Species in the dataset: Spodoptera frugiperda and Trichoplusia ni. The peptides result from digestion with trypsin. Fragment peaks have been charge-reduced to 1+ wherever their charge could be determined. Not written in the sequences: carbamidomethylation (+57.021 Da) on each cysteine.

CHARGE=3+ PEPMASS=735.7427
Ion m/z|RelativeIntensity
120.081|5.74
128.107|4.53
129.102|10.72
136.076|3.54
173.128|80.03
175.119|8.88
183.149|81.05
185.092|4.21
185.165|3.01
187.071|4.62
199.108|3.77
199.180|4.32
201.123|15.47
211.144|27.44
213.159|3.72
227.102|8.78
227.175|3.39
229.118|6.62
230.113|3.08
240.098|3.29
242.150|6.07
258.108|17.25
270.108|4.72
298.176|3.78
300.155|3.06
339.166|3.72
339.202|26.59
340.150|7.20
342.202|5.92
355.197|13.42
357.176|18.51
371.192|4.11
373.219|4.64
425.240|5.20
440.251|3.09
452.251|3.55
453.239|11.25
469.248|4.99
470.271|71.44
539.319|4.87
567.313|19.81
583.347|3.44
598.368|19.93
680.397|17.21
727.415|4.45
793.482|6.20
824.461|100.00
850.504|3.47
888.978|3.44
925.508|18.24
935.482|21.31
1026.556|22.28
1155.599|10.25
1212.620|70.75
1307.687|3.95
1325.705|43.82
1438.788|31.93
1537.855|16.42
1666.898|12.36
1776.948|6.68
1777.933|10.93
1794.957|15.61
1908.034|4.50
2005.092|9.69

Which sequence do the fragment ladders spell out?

Neutral precursor mass: 2204.206 Da, from m/z 735.7427 at charge 3+.

The y ladder begins at 19.018 (water plus a proton) and is read from the C-terminus:
y1 175.119: +156.101 = R
y3 373.219: +198.100 = a gap, perhaps P + T
y4 470.271: +97.052 = P
y5 598.368: +128.097 = K
y6 727.415: +129.047 = E
y7 824.461: +97.046 = P
y8 925.508: +101.047 = T
y9 1026.556: +101.048 = T
y10 1155.599: +129.043 = E
y11 1212.620: +57.021 = G
y12 1325.705: +113.085 = L/I
y13 1438.788: +113.083 = L/I
y14 1537.855: +99.067 = V
y15 1666.898: +129.043 = E
y16 1794.957: +128.059 = Q
y17 1908.034: +113.077 = L/I
y18 2005.092: +97.058 = P
Last y -> MH+ (whole peptide): 200.12 = a gap, perhaps L/I + S, or T + V

b-ion series, N-terminus onward, starting at 1.007 (a proton):
b2 201.123: +200.116 = a gap, perhaps L/I + S, or T + V
b3 298.176: +97.053 = P
b5 539.319: +241.143 = a gap, perhaps L/I + Q

Together the steps give [gap 200.116]PLQEVLLGETTPEKP[gap 198.100]R, with each open stretch written as its mass. L is written for L/I.

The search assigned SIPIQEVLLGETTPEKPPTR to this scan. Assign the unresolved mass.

- SI: calculated 200.116, observed 200.116
- PT: calculated 198.100, observed 198.100
Total: 2204.205 Da calculated, 2204.206 Da from the precursor.

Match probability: 0.99
Peak annotations:
173.128,a(2)
175.119,y(1)
183.149,int(IP-CO)
185.165,int(VL-CO)
187.071,int(GE)
199.108,int(TP)
199.180,int(LL-CO)
201.123,b(2)
211.144,int(IP)
213.159,int(VL)
227.102,int(PE)
227.175,int(LL)
229.118,int(EV)
230.113,int(QE-CO)
240.098,int(QE-H2O)
242.150,int(IQ)
258.108,int(QE)
298.176,b(3)
300.155,int(LGE)
339.166,int(QEV-H2O)
339.202,int(PIQ)
342.202,int(EVL)
355.197,int(PEK)
357.176,int(QEV)
371.192,int(IQE)
373.219,y(3)
452.251,int(PEKP)
470.271,y(4)
539.319,b(5)
567.313,int(PIQEV)
598.368,y(5)
680.397,int(PIQEVL)
727.415,y(6)
824.461,y(7)
888.978,y(16)-H2O 2+
925.508,y(8)
1026.556,y(9)
1155.599,y(10)
1212.620,y(11)
1307.687,y(12)-H2O
1325.705,y(12)
1438.788,y(13)
1537.855,y(14)
1666.898,y(15)
1776.948,y(16)-H2O
1777.933,y(16)-NH3
1794.957,y(16)
1908.034,y(17)
2005.092,y(18)